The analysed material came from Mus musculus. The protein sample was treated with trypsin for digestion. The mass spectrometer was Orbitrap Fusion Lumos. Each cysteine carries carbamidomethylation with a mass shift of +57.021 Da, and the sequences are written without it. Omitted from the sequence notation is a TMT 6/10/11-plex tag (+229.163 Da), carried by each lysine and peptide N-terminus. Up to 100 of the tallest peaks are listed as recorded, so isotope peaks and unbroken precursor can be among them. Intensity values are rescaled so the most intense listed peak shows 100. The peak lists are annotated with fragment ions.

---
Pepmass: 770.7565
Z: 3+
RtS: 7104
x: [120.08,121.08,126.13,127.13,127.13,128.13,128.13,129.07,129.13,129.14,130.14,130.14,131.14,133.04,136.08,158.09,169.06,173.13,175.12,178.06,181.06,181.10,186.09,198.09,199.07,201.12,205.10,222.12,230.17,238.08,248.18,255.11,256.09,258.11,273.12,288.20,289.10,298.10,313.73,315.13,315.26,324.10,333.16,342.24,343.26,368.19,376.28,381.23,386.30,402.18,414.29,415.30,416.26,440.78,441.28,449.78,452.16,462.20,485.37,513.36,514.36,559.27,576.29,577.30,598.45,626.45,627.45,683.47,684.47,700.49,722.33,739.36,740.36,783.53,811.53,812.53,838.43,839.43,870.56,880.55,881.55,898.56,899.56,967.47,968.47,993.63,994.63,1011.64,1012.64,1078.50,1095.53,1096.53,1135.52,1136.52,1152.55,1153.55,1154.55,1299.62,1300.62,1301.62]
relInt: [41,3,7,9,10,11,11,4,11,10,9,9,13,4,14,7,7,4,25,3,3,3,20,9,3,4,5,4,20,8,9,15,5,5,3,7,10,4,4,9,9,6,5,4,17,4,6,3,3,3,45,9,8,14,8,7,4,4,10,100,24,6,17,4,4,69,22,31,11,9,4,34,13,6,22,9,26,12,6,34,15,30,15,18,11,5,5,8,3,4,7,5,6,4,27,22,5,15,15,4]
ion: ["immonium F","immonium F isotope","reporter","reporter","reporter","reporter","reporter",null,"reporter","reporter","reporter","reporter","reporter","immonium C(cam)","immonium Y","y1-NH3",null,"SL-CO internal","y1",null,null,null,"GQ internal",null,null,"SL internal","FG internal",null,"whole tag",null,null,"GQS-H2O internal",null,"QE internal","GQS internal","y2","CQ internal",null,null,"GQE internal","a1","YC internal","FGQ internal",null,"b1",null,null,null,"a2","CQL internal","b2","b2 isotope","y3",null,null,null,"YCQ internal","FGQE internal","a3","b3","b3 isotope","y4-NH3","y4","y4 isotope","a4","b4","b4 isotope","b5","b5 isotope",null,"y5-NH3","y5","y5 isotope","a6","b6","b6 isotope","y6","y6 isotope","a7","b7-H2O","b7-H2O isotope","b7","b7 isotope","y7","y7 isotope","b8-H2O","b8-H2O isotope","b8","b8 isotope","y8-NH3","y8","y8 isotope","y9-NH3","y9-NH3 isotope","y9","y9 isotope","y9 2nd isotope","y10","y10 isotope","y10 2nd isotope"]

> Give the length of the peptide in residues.
It contains 18 residues.

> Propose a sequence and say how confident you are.
IAVIGQSLFGQEVYCQLR (very strong, 99%)

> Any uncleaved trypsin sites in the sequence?
No missed sites.